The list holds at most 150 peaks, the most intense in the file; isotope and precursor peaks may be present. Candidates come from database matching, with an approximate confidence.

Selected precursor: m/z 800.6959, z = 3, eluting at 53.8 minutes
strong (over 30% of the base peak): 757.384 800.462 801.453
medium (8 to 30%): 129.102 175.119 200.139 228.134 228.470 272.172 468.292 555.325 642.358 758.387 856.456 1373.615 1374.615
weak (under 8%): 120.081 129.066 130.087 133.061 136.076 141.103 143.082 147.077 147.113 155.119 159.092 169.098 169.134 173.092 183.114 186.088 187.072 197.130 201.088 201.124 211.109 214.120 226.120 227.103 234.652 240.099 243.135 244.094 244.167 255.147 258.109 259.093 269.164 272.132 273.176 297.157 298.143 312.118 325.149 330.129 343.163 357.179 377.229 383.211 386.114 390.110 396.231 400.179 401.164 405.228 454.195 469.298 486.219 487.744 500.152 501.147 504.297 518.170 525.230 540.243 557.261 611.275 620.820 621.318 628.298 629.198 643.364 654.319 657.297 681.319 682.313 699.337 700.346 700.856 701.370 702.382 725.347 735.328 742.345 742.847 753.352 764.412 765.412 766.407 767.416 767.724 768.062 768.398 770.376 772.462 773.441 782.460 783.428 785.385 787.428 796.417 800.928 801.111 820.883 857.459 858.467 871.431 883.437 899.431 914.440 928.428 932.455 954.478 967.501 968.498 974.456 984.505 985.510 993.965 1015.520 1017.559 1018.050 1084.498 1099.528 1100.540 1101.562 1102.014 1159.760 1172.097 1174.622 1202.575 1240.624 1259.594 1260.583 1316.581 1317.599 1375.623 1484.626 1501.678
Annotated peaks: internal-AA at 143.082 | internal-PV-CO at 169.134 | internal-EA-CO at 173.092 | y1 at 175.119 | internal-QG at 186.088 | internal-PV at 197.130 | a2 at 200.139 | internal-EA at 201.088 | b2-NH3 at 211.109 | internal-AAA at 214.120 | b2 at 228.134 | y4 2+ at 234.652 | internal-EQ-H2O at 240.099 | internal-LE at 243.135 | internal-DQ at 244.094 | y2-NH3 at 255.147 | internal-EQ at 258.109 | internal-EE at 259.093 | y5-H2O 2+ at 269.164 | y2 at 272.172 | y2 isotope at 273.176 | internal-EEA-H2O at 312.118 | internal-EEA at 330.129 | internal-DQV at 343.163 | b3 at 357.179 | y4 at 468.292 | y4 isotope at 469.298 | b4 at 486.219 | y5 at 555.325 | b5 at 557.261 | b6-NH3 at 611.275 | b6 at 628.298 | y6 at 642.358 | y6 isotope at 643.364 | b7-H2O at 681.319 | b7-NH3 at 682.313 | b7 at 699.337 | b7 isotope at 700.346 | y15-H2O 2+ at 742.345 | y15-H2O 2+ isotope at 742.847 | b8-NH3 at 753.352 | y7 at 757.384 | y7 isotope at 758.387 | b8 at 770.376 | y8 at 856.456 | y8 isotope at 857.459 | y8 2nd isotope at 858.467 | y9-NH3 at 967.501 | y9-NH3 isotope at 968.498 | y9 at 984.505 | y9 isotope at 985.510 | b11 at 1084.498 | y10 at 1099.528 | y10 isotope at 1100.540 | y12 at 1259.594 | y13 at 1316.581 | y14 at 1373.615 | y14 isotope at 1374.615 | y14 2nd isotope at 1375.623 | y15-NH3 at 1484.626 | y15 at 1501.678
Top hit: NLEEAAAAEQGGGCDQVDSSPVPR
Estimated confidence: 99%
Modifications: none
Error: -0.0 ppm
Source protein: Inner nuclear membrane protein Man1 (LEMD3, Q9Y2U8)

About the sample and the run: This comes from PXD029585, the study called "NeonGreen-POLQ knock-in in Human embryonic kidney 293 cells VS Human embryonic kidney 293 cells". The specimen is from Homo sapiens. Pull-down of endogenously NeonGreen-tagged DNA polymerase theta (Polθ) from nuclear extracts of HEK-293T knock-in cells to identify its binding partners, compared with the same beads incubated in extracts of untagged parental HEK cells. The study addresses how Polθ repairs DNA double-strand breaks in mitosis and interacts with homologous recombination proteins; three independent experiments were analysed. Recorded for this sample: strain: HEK-293T; material: nuclear extract; extract: mNeonGreen-Trap immunoprecipitation. enzyme=trypsin. Data were collected with HCD fragmentation on Orbitrap Exploris 480.